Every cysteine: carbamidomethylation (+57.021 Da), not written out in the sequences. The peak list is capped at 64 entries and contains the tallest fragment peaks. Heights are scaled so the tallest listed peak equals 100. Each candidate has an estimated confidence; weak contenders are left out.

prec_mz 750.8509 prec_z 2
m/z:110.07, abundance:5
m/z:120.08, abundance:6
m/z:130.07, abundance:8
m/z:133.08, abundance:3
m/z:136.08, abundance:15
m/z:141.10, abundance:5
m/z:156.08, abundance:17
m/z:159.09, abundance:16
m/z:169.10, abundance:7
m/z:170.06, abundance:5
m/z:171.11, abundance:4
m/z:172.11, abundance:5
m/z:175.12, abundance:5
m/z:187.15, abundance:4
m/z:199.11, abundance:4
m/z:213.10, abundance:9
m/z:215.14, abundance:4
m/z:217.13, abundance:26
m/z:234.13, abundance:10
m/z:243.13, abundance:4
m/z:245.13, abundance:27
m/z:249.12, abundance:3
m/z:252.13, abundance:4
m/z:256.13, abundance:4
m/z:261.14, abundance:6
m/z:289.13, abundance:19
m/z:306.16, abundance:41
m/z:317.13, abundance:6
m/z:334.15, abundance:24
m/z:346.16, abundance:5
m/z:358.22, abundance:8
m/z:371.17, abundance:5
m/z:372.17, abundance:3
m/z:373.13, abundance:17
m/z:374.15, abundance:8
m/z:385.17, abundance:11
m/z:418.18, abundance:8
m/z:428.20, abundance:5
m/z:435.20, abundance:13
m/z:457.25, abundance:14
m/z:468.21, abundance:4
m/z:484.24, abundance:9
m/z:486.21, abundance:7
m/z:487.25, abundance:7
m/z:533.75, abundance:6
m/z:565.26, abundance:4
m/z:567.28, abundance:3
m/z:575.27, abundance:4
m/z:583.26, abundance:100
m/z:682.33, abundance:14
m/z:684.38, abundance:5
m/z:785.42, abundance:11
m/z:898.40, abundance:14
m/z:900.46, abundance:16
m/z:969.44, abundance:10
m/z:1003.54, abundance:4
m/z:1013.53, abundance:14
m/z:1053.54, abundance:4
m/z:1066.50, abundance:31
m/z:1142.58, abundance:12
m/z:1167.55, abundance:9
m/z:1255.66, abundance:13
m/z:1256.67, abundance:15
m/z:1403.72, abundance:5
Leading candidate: WFTPASEVPLCGH
P(correct): 99%
Close rivals: none found
Mods: only the fixed ones | Molecular formula: C69H97N17O19S | Theoretical neutral mass: 1499.6867 Da | Precursor error: +0.3 ppm | Matched intensity: 56% | Backbone bonds with an ion: 10 of 12 | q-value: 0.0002 | Measured neutral mass: 1499.687 Da | Cleavage: one end was not made by the enzyme | Residues whose order the peaks leave open: W1-F2, S6-E7
Explained peaks: 583.26 y5, 306.16 a2, 1066.50 y10, 334.15 b2, 156.08 y1, 373.13 y3, 159.09 W immonium, 898.40 y8, 682.33 y6, 435.20 b3, 385.17 int. PASE, 969.44 y9, 213.10 y2, 1167.55 y11, 484.24 int. PASEV, 486.21 y4, 169.10 int. PA, 533.75 y10^2+, 120.08 F immonium, 371.17 int. PLC, 141.10 int. PA-28, 110.07 H immonium, 428.20 int. PLCG, 575.27 y11-18^2+, 199.11 int. TP, 171.11 int. TP-28, 256.13 int. PAS, 249.12 int. FT

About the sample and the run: Organism(s): Homo sapiens. Conditions of this sample: material: laser-microdissected kidney biopsy tissue (FFPE); clinical group: idiopathic nephrotic syndrome. The digest was prepared with trypsin. The instrument in this experiment was Orbitrap Exploris 480; ions were fragmented by HCD.